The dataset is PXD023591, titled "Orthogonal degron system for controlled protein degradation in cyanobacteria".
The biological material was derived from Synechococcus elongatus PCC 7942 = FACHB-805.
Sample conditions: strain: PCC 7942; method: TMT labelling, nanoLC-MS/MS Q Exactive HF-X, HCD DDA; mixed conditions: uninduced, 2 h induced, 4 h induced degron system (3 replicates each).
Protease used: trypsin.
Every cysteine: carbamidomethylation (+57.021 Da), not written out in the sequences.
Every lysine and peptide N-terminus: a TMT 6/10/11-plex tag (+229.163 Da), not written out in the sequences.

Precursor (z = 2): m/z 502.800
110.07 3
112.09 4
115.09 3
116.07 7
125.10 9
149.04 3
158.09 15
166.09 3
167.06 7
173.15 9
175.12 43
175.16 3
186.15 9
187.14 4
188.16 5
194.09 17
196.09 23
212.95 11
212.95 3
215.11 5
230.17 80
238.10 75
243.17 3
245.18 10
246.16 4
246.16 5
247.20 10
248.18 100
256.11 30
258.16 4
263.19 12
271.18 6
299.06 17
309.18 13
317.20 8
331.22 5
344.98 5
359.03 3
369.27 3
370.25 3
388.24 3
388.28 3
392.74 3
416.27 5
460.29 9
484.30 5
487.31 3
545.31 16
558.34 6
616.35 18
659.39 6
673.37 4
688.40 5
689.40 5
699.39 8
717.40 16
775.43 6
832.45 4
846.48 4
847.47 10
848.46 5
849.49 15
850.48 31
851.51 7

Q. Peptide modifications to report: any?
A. No.

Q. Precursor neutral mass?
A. The value is 1003.585 Da, the product of (m/z − 1.00728) and 2.

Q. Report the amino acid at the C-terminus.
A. It is arginine (R).

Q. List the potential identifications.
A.
1) SVEATLR [99%]

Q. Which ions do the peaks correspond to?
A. y1 +R 175.12, y4 +ATL 460.29, y6 +VE 688.40, b1 +S 317.20, b2 +V 416.27, b3 +E 545.31, b4 +A 616.35, b5 +T 717.40, y1-NH3 158.09, y2-NH3 271.18, b5-H2O 699.39, a2 388.28, a5 689.40, imm. R-NH3 112.09, cleaved tag 230.17

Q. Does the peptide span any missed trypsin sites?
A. The peptide contains none.

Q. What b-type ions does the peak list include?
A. b1, b2, b3, b4 and b5.

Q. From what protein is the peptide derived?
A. Ribosome-recycling factor (frr, Q31QY0), residues 13 to 19.